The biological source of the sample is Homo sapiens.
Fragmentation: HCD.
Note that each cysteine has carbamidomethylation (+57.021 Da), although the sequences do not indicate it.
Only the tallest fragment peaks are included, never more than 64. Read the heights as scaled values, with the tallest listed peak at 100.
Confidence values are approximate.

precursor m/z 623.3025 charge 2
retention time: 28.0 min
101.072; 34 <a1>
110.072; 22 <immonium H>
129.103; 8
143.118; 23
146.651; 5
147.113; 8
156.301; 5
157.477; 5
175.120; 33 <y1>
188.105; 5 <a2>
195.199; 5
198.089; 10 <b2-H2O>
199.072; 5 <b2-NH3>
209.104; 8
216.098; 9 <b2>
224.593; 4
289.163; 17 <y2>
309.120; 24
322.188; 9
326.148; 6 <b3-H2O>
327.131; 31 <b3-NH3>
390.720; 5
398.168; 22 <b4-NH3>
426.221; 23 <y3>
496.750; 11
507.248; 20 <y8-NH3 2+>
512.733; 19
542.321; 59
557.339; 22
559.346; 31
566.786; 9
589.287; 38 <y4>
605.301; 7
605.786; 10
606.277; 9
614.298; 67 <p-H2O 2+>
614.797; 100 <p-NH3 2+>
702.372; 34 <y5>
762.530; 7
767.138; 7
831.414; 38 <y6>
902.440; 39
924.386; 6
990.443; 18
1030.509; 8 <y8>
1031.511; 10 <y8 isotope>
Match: QSQAEIYHNR
ID confidence: 0.99
Formula: C52H80N18O18
Taxon: Homo sapiens
Neutral mass: 1244.590 Da
Residues whose order the peaks leave open: Q1-S2, Q3-A4